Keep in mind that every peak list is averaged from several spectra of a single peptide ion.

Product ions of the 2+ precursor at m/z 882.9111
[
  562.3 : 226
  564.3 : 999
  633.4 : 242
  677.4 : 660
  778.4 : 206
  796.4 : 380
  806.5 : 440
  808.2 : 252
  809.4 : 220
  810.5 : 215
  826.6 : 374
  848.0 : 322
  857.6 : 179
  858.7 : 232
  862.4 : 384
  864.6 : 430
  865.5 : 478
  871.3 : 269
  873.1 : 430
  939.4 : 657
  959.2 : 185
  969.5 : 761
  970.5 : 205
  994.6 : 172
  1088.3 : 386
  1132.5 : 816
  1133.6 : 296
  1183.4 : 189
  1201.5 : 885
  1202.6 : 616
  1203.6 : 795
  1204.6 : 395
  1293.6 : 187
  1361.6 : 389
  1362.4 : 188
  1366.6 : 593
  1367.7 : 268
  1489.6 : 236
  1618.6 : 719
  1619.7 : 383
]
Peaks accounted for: 564.3: y4, 677.4: y5, 806.5: y6, 969.5: y7, 1132.5: y8, 1203.6: y9, 1366.6: y10, 562.3: b5, 633.4: b6, 796.4: b7, 1088.3: b9, 1201.5: b10, 1361.6: b11, 1489.6: b12, 1618.6: b13, 778.4: b7-H2O, 1183.4: b10-H2O, 970.5: y7 isotope, 1133.6: y8 isotope, 1202.6: b10 isotope, 1204.6: y9 isotope, 1362.4: b11 isotope, 1367.7: y10 isotope, 1619.7: b13 isotope
Best match: DGLLYAYYELC[Carbamidomethyl]QEK (prob. 0.99)
PTMs: carbamidomethylation on C11; Molecular formula: C80H117N17O26S; Explained intensity: 69%; Backbone bonds with an ion: 10 of 13; Order not shown by the fragments: D1-L4

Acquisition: This sample is of Schizosaccharomyces pombe origin. The fragments were produced by CID. Fragment tolerance: 0.5 m/z.